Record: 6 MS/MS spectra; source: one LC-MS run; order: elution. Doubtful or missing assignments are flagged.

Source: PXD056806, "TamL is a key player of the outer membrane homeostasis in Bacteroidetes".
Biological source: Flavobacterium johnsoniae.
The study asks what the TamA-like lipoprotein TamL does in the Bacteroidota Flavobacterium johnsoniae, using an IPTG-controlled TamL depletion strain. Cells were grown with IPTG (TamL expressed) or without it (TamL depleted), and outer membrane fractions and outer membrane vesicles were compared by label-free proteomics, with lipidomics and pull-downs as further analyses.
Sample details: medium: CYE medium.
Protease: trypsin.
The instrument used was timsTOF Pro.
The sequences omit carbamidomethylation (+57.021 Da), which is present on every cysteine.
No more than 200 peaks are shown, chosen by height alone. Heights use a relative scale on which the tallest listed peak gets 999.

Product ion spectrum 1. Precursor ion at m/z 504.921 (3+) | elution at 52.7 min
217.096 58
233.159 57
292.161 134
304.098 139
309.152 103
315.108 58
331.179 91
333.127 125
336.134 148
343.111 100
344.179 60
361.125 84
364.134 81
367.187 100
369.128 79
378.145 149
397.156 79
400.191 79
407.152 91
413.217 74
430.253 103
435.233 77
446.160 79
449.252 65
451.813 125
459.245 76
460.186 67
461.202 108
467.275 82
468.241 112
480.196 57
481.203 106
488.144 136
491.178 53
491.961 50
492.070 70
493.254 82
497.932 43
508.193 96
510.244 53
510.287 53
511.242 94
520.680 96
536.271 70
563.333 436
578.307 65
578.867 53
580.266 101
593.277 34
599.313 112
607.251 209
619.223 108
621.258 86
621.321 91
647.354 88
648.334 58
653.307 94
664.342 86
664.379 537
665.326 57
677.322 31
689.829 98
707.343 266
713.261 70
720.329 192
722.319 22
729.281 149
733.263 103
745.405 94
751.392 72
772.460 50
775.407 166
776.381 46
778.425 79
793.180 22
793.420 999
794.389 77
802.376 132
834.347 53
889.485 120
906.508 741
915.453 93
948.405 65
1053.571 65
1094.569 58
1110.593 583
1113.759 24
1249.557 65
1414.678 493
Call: VN[Deamidated]GMGFIETPYRK (confidence 98%)
Intensity explained: 44%
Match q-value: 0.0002
Protein match: DNA-directed RNA polymerase subunit beta (rpoB, A5FIJ3)
Position in protein: 541-553
Taxon: Flavobacterium johnsoniae
Observed mass: 1511.741 Da
Annotation: y4 (563.333), y5 +T (664.379), y6 +E (793.420), y7 +I (906.508), y8 +F (1053.571), y9 +G (1110.593), y10++ +M (621.321), y12++ +N[Deamidated]G (707.343), b5 (460.186), b6 +F (607.251), b7 +I (720.329), y3-NH3 (449.252), y5-NH3 (647.354), y6-H2O (775.407), y6-NH3 (776.381), y7-NH3 (889.485), internal N[Deamidated]GM (304.098), internal IET (344.179)

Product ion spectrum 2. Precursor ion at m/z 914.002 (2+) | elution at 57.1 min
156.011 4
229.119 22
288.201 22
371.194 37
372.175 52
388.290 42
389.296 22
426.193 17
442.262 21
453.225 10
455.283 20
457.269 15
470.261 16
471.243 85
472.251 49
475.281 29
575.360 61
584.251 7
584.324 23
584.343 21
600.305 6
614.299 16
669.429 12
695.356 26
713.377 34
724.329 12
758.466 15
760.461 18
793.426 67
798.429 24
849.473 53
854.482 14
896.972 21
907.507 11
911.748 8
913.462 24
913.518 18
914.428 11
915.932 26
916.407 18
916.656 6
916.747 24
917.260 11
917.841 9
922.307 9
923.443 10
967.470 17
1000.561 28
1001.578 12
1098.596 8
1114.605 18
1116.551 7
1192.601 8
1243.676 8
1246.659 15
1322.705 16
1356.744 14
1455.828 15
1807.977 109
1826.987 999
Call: EIQ[Deamidated]VIENNQALADKLK (confidence 98%)
Intensity explained: 62%
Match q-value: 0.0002
Protein match: Dipeptidyl-peptidase-4 (SAMN05444388_101522, A0A1M5GQZ5)
Position in protein: 450-465
Taxon: Flavobacterium johnsoniae
Observed mass: 1825.989 Da
Annotation: y3 +KLK (388.290), y7 (758.466), y9 +NQ (1000.561), y10 +N (1114.605), y11 +E (1243.676), y12 +I (1356.744), y13 +V (1455.828), y15++ +IQ[Deamidated] (849.473), b3 +EIQ[Deamidated] (372.175), b4 +V (471.243), b5 +I (584.324), b6 +E (713.377), y6-H2O (669.429), b4-H2O (453.225), b6-H2O (695.356), b8-H2O (923.443), p (1826.987), y3 isotope (389.296)

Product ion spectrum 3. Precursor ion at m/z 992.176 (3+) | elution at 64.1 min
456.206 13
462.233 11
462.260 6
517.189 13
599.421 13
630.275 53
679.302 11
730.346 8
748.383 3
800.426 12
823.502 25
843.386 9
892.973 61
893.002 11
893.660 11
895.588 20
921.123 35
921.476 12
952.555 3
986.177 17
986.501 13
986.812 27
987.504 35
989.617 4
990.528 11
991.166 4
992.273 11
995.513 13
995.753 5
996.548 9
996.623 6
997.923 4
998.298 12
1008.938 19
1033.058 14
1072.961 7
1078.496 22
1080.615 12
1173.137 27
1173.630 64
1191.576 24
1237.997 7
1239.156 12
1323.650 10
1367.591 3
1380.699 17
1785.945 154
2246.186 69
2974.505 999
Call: LTN[Deamidated]GNEVNAYIPGEGHNLQEHSIVLVR (confidence 65%); LTNGN[Deamidated]EVNAYIPGEGHNLQEHSIVLVR (confidence 20%)
Same sequence; the site is what is uncertain.
Protein match: Small ribosomal subunit protein uS12 (rpsL, A5FMY5)
Position in protein: 57-83
Taxon: Flavobacterium johnsoniae
Observed mass: 2973.506 Da
Annotation for the first candidate: y5 (599.421), y7 +HS (823.502), y8 +E (952.555), y9 +Q (1080.615), y16++ (892.973), y20 (2246.186), y21++ +V (1173.137), y25++ (1380.699), b6 (630.275), b8 +VN (843.386), p-H2O+++ (986.177), p (2974.505), y21++ isotope (1173.630)

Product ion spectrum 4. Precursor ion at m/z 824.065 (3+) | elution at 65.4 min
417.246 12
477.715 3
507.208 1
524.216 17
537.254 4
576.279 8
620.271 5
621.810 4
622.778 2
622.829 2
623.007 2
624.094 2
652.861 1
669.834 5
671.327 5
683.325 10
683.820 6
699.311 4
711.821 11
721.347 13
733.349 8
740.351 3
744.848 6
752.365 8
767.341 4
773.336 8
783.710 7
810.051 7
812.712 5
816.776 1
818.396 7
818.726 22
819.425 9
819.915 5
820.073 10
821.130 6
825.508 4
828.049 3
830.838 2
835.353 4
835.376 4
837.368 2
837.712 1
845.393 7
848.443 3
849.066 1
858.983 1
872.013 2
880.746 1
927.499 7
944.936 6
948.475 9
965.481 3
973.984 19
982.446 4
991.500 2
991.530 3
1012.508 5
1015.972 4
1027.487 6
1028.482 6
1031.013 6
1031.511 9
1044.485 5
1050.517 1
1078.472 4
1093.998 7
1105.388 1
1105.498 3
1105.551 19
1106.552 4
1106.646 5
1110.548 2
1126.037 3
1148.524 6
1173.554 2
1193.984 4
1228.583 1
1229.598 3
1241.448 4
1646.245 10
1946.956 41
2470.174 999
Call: NTGHNPVDFVFHGGSGSTLEEIR (confidence 60%)
Observed mass: 2469.173 Da
Annotation: y3 +EIR (417.246), y9 (991.500), y11 +GG (1105.551), y12++ +H (621.810), y15++ +FVF (818.396), y18 +PVD (1946.956), y18++ (973.984), y19++ +N (1031.013), y21+++ +GH (752.365), b5 (524.216), b8 +PVD (835.376), b9 +F (982.446), b11 +VF (1228.583), b12++ +H (683.325), b13++ +G (711.821), b14++ +G (740.351), b20++ (1027.487), b22++ +EI (1148.524), y10-NH3 (1031.511), y18-NH3++ (965.481), p (2470.174), y11 isotope (1106.552)

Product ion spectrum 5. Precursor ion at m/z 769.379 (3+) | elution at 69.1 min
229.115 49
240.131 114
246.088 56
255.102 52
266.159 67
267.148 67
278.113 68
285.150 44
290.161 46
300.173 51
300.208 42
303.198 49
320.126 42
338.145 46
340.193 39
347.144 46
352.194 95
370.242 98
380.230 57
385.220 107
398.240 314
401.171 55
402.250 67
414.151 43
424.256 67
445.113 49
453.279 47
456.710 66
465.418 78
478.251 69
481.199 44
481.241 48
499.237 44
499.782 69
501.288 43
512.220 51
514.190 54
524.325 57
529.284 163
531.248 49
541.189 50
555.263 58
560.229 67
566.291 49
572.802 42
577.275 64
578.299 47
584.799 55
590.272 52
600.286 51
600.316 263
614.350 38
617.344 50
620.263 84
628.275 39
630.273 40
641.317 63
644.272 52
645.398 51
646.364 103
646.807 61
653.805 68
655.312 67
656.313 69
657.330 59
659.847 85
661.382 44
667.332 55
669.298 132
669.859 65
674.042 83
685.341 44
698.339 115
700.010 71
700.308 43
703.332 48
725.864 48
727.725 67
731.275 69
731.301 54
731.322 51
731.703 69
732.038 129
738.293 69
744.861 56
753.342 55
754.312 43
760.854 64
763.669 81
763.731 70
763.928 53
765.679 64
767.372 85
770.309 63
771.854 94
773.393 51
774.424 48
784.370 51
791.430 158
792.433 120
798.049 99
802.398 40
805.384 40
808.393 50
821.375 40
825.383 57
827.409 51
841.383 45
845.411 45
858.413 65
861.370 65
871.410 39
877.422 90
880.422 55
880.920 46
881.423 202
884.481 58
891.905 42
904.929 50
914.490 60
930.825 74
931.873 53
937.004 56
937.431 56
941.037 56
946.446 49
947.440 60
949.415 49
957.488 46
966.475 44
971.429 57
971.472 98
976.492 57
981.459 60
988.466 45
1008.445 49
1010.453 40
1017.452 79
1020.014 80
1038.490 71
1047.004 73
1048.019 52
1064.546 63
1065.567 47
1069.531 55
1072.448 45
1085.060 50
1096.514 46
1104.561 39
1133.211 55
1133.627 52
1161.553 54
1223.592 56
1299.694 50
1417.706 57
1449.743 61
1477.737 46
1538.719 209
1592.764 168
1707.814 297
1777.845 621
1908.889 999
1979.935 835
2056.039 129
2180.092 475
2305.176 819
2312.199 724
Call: GGVLAMANSGPATN[Deamidated]GSQFFITHK (confidence 80%)
Observed mass: 2305.115 Da
Annotation: y3 +THK (385.220), y9 (1064.546), y15 (1592.764), y17 +AN (1777.845), y18 +M (1908.889), y19 +A (1979.935), y20++ +L (1047.004), y20+++ (698.339), b5 (398.240), b6 +M (529.284), b7 +A (600.316), b10 +NSG (858.413), y2-H2O (266.159), y2-NH3 (267.148), y6-H2O (774.424), y10-H2O (1161.553), y12-H2O++ (667.332), y14-NH3++ (744.861), y16-NH3++ (845.411), y17-H2O++ (880.422), y18-NH3++ (946.446), y19-H2O++ (981.459), y20-NH3++ (1038.490), b5-H2O (380.230), b9-NH3 (784.370), b10-NH3 (841.383), a5 (370.242), a6 (501.288), y17-H2O++ isotope (880.920)

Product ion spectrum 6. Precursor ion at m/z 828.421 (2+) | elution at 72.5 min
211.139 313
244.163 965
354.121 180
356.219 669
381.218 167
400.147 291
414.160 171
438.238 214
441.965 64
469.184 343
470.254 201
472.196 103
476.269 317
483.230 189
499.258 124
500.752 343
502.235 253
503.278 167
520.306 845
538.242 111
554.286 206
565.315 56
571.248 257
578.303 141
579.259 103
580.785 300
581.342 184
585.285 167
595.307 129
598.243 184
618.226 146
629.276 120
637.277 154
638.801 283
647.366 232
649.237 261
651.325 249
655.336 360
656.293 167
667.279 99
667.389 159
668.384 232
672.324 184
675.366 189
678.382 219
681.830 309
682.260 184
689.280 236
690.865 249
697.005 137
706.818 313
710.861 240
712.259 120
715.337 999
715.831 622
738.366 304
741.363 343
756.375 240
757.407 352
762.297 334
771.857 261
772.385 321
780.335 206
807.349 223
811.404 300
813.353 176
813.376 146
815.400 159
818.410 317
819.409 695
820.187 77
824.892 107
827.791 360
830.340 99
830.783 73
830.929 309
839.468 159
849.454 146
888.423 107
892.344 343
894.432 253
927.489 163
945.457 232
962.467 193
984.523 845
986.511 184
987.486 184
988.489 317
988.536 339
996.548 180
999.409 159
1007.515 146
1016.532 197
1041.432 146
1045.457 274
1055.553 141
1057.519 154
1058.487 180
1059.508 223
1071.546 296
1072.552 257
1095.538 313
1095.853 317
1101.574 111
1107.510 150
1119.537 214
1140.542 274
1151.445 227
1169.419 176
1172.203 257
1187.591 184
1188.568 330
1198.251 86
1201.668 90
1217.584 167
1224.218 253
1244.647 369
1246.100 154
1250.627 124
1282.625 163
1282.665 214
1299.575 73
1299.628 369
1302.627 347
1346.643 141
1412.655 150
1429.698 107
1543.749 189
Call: LLENN[Deamidated]SGPYFYIPK (confidence 65%); LLEN[Deamidated]NSGPYFYIPK (confidence 20%); LLENNSGPYFYIPK at M+1 (confidence 10%)
Observed mass: 1654.827 Da
Annotation for the first candidate: y2 +PK (244.163), y4 +YI (520.306), y5 +F (667.389), y7 +PY (927.489), y8 +G (984.523), y9 +S (1071.546), y12++ +ENN[Deamidated] (715.337), b3 +LLE (356.219), b4 +N (470.254), b5 +N[Deamidated] (585.285), b6 +S (672.324), b11 (1299.575), b12 +I (1412.655), y4-NH3 (503.278), y11-H2O (1282.625), y12-NH3++ (706.818), p-H2O++ (819.409), internal PYFY (571.248), y9 isotope (1072.552)